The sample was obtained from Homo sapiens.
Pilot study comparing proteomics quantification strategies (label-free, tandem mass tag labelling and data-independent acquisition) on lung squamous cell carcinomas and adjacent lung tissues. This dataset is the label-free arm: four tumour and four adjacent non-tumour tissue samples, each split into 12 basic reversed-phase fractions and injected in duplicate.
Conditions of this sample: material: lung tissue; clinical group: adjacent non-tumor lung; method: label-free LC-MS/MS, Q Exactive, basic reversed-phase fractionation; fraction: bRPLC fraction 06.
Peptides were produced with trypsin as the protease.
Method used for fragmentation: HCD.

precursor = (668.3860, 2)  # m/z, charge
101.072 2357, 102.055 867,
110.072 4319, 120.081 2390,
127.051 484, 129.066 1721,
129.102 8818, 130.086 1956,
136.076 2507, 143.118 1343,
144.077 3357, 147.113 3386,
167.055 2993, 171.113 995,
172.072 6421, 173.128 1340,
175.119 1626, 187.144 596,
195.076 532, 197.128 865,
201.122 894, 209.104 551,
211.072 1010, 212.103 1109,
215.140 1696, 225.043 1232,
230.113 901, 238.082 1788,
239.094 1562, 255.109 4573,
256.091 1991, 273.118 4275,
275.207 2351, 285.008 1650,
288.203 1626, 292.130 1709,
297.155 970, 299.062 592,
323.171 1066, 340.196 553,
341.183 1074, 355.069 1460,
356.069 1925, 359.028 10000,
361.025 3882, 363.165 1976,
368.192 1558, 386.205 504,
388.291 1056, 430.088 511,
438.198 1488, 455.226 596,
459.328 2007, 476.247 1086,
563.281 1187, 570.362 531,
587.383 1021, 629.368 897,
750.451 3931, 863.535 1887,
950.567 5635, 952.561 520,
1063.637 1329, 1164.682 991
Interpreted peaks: 101.072: Q immonium; 129.102: y1-H2O; 130.086: y1-NH3; 136.076: Y immonium; 144.077: a1; 147.113: y1; 172.072: b1; 173.128: internal-LS-CO; 187.144: internal-TL-CO; 197.128: internal-TL-H2O; 201.122: internal-LS; 215.140: internal-TL; 255.109: b2-H2O; 256.091: b2-NH3; 273.118: b2; 275.207: y2; 292.130: internal-YQ; 363.165: internal-YQA; 368.192: b3-H2O; 386.205: b3; 388.291: y3; 455.226: b4-H2O; 459.328: y4; 476.247: internal-IYQA; 570.362: y5-NH3; 587.383: y5; 750.451: y6; 863.535: y7; 950.567: y8
Assignment: (+43.01)-QTLSIYQALKK (0.99)
Mods: carbamylation on the N-terminus
Calculated mass: 1334.7558 Da
Share of listed intensity explained: 55%
Source protein: Plectin (PLEC, Q15149)
Taxon: Homo sapiens
Observed mass: 1334.757 Da
Order taken from the database: none